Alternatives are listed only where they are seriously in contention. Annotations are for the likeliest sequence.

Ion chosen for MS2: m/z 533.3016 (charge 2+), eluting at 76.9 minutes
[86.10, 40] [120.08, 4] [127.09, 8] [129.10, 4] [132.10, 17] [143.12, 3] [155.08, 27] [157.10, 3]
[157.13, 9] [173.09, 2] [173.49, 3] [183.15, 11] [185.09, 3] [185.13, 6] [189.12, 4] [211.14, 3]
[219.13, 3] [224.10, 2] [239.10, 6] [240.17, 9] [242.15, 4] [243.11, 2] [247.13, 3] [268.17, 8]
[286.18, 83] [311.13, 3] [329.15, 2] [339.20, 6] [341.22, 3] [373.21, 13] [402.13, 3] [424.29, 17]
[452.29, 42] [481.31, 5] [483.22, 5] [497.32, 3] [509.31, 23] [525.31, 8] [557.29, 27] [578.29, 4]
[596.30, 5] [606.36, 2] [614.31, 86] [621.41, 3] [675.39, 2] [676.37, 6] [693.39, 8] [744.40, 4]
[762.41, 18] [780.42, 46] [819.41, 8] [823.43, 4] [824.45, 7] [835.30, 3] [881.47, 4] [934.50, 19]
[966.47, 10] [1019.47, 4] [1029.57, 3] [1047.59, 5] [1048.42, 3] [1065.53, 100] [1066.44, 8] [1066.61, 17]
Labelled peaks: 86.10 = immonium L/I | 127.09 = int. GP-CO | 132.10 = y1 | 155.08 = int. GP | 157.10 = int. PS-CO | 157.13 = a2 | 183.15 = int. PI-CO | 185.09 = int. PS | 185.13 = b2 | 189.12 = y2 | 211.14 = int. PI | 242.15 = b3 | 268.17 = y3-H2O | 286.18 = y3 | 329.15 = int. GPSS | 339.20 = b4 | 373.21 = y4 | 424.29 = a5 | 452.29 = b5 | 481.31 = a6 | 509.31 = b6 | 557.29 = y6 | 596.30 = y7-H2O | 606.36 = b7 | 614.31 = y7 | 675.39 = b8-H2O | 693.39 = b8 | 762.41 = b9-H2O | 780.42 = b9 | 824.45 = y9 | 881.47 = y10 | 934.50 = b11
Plausible peptides:
- ALGPIGPSSPGL 99%
Formula: C48H80N12O15
Precursor mass error: +1.9 ppm
Intensity explained: 69%
Bonds covered: 10 of 11
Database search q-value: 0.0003
Source protein: Prostate tumor-overexpressed gene 1 protein (PTOV1, Q86YD1)
Measured neutral mass: 1064.589 Da

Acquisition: The origin of the sample is Homo sapiens. No protease digestion was performed before the peptides were measured. The experiment used Orbitrap Fusion as its mass spectrometer.